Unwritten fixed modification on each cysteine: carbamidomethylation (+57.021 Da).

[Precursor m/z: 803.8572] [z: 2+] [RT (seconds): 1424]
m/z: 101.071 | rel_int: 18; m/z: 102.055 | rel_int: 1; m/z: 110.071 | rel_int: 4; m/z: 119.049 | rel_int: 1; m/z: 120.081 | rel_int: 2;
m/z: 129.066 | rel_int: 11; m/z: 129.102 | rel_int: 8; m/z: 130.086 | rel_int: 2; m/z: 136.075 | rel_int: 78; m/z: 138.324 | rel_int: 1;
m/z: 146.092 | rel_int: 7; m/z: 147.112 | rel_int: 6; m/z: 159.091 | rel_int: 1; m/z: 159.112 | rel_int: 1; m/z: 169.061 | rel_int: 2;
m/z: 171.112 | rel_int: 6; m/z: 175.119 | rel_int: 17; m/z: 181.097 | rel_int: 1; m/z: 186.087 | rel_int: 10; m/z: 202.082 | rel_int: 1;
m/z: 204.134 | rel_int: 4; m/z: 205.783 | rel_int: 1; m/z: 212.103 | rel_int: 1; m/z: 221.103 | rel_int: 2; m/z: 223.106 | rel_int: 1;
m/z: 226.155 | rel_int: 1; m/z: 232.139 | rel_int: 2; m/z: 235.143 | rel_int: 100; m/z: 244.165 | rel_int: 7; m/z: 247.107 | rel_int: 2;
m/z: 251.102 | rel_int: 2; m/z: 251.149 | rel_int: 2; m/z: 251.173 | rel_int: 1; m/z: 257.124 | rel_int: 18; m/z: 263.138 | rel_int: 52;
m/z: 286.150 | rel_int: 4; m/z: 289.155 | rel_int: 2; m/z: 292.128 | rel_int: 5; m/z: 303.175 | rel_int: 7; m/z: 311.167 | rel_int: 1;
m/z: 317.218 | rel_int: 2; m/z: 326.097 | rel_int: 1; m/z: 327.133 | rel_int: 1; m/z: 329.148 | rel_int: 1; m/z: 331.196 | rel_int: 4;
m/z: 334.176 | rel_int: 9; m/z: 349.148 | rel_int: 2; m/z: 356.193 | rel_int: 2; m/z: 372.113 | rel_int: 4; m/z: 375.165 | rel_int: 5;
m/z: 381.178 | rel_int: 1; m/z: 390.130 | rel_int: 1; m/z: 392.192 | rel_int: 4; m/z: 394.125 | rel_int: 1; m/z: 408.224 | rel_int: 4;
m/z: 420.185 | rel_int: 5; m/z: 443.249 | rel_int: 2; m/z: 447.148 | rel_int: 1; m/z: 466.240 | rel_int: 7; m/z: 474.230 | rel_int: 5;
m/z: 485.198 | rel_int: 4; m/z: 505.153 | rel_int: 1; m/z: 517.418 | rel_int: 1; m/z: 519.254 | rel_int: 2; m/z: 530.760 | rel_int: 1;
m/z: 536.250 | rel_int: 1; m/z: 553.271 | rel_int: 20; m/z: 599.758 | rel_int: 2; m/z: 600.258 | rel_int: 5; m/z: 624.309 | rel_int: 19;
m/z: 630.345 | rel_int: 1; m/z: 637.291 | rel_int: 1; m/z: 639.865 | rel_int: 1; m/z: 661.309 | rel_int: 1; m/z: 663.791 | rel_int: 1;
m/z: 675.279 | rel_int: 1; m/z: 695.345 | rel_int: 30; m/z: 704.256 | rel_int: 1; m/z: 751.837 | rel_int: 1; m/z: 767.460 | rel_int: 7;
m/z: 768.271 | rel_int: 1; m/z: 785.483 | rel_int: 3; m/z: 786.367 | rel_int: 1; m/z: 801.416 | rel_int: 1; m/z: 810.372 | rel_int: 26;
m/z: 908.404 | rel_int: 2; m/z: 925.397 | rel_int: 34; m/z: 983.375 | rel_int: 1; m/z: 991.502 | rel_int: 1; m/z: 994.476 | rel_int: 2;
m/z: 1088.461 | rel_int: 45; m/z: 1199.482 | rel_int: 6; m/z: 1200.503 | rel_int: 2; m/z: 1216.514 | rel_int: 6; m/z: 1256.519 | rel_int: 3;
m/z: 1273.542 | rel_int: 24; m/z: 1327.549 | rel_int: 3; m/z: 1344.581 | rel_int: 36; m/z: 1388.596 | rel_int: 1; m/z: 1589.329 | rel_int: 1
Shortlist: {"YVAGQYDDAASYQR": 0.99}
Formula: C70H99N19O25
Calculated mass: 1605.7059 Da
Share of listed intensity explained: 80%
Bond coverage: 12 of 13
Organism: Homo sapiens
Order not shown by the fragments: Y1-V2
Peaks accounted for:
175.119 → y(1)
303.175 → y(2)
466.240 → y(3)
553.271 → y(4)
624.309 → y(5)
695.345 → y(6)
810.372 → y(7)
925.397 → y(8)
1088.461 → y(9)
1216.514 → y(10)
1273.542 → y(11)
1344.581 → y(12)
263.138 → b(2)
334.176 → b(3)
519.254 → b(5)
286.150 → y(2)-NH3
536.250 → y(4)-NH3
599.758 → y(10)-H2O^2+
1256.519 → y(11)-NH3
1327.549 → y(12)-NH3
663.791 → y(12)-H2O^2+
235.143 → a(2)
129.066 → int(AG)
171.112 → int(VA)
186.087 → int(GQ)
223.106 → int(SY-CO)
251.102 → int(SY)
257.124 → int(AGQ)
292.128 → int(QY)
349.148 → int(GQY)
356.193 → int(VAGQ)
394.125 → int(YDD)
420.185 → int(AGQY)
101.071 → immonium Q
136.075 → immonium Y

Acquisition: organism=Homo sapiens. Sample conditions: run type: fraction series; strain: MHCC97H; material: cells; health: hepatocellular carcinoma; method: Q Exactive, data-dependent LC-MS/MS. Peptides were fragmented with HCD.